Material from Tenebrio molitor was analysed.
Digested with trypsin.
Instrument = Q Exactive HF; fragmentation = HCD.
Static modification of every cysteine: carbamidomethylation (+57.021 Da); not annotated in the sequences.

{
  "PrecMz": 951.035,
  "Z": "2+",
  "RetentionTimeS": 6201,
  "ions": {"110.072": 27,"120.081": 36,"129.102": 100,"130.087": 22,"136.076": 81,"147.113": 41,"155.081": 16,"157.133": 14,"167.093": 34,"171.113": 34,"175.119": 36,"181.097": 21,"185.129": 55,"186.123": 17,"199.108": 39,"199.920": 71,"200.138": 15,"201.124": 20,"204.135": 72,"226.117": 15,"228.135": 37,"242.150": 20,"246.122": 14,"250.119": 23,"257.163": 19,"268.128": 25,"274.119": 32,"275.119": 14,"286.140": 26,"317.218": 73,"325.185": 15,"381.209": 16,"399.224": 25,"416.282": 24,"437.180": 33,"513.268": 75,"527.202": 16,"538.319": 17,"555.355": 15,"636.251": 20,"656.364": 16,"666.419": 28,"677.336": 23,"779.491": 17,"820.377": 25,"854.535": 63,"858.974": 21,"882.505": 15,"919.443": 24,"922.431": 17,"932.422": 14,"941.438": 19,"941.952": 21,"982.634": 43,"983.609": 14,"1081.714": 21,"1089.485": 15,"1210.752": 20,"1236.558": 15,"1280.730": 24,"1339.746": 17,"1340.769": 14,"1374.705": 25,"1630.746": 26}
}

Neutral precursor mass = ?
Neutral mass: 1900.055 Da; formula: (m/z − 1.00728) × 2.

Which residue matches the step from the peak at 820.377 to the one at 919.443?
For a gap of 99.066, the match is valine (V), with residue mass 99.068.

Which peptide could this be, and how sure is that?
LAVDYEEVKPDILVLGK [99%]

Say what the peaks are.
129.102 → y1-H2O
136.076 → immonium Y
317.218 → y3
204.135 → y2
854.535 → y8
185.129 → b2
982.634 → y9
147.113 → y1
286.140 → AVD internal
820.377 → b7
399.224 → b4
919.443 → b8
416.282 → y4
130.087 → y1-NH3
858.974 → y15^2
1210.752 → y11
186.123 → y2-H2O
381.209 → b4-H2O
157.133 → a2

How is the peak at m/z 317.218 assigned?
It is y3 at m/z 317.218: the last 3 residues (LGK), charge 1+.